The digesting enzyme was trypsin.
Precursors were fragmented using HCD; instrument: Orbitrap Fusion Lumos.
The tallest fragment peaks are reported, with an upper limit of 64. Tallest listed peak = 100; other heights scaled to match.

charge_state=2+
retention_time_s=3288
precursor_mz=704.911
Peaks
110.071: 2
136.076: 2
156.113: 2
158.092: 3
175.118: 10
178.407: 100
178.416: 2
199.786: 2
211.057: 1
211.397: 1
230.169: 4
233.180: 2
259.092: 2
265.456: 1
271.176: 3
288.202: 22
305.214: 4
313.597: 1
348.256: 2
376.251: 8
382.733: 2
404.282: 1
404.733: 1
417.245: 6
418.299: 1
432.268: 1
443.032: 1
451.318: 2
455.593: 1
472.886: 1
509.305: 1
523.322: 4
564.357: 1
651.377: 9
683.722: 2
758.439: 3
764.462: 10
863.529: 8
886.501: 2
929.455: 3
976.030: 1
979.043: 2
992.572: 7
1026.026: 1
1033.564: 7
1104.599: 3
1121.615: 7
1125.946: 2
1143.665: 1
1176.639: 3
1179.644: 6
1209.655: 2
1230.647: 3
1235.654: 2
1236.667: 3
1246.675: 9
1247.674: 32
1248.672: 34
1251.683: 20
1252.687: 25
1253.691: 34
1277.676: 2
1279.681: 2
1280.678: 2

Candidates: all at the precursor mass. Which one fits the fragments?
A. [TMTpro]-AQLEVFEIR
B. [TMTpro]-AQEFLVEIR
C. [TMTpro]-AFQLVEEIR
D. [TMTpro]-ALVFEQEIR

C, which is [TMTpro]-AFQLVEEIR. Matched b and y ions: 7 for A, 7 for B, 13 for C and 7 for D.

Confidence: confident, 99%
Fragment annotation: 158.092 = y1-NH3+, 175.118 = y1+, 271.176 = y2-NH3+, 288.202 = y2+, 305.214 = tag ion, 348.256 = a1+, 376.251 = b1+, 417.245 = y3+, 523.322 = b2+, 651.377 = b3+, 758.439 = y6+, 764.462 = b4+, 863.529 = b5+, 886.501 = y7+, 992.572 = b6+, 1033.564 = y8+, 1121.615 = b7+